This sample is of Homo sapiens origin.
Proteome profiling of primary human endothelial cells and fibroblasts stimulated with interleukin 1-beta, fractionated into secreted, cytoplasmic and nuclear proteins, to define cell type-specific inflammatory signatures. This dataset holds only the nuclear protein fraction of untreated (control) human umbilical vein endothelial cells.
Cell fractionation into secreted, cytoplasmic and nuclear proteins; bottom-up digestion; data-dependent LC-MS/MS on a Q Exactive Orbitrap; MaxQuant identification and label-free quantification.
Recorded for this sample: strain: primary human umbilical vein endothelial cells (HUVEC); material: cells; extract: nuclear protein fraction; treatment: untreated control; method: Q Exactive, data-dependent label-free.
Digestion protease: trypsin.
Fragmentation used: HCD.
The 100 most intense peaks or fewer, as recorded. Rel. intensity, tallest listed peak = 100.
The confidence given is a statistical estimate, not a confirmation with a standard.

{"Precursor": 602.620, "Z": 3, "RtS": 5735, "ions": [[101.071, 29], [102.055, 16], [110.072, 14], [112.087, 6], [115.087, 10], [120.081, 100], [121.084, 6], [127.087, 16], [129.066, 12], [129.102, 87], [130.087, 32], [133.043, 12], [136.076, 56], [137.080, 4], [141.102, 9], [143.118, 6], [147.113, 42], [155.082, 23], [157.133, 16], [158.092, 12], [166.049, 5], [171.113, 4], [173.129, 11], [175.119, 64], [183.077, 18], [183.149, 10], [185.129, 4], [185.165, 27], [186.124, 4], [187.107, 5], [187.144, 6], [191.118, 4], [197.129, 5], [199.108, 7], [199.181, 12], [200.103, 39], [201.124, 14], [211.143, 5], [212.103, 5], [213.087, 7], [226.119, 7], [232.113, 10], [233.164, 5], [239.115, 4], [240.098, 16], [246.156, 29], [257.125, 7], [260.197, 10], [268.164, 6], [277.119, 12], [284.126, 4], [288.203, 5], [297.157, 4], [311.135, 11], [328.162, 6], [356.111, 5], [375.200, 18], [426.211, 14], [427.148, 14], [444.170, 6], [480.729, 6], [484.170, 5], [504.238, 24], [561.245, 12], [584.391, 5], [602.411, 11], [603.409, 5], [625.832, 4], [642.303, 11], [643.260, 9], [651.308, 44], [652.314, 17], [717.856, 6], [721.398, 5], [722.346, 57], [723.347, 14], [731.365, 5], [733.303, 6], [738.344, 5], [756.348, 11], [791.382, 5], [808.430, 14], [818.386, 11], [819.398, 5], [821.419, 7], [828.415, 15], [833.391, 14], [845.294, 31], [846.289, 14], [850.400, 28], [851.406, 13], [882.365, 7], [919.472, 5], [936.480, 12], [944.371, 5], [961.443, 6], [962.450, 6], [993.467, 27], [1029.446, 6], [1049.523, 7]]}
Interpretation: AQQEDALAQQAFEEAR with an M+1 precursor, good, 90%
Modified residues: none; Theoretical neutral mass: 1803.8388 Da; Share of listed intensity explained: 42%; Source protein: Core-binding factor subunit beta (CBFB, Q13951); Taxon: Homo sapiens; Measured neutral mass: 1804.838 Da (M+1 peak); Order not shown by the fragments: A1-Q2, E4-A6, A8-Q9
Matched peaks:
ion	m/z
imm. Q	101.071
imm. E	102.055
imm. R-NH3	112.087
imm. F	120.081
imm. F isotope	121.084
y1-NH3	158.092
y1	175.119
b2-NH3	183.077
b2	200.103
y2	246.156
b3-NH3	311.135
b3	328.162
y3	375.200
int QEDA	444.170
y8-H2O^2+	480.729
y4	504.238
b6	643.260
y5	651.308
y5 isotope	652.314
y6	722.346
y6 isotope	723.347
b7-H2O	738.344
b7	756.348
y7-NH3	833.391
y7	850.400
y7 isotope	851.406
y8-NH3	961.443
y8-NH3 isotope	962.450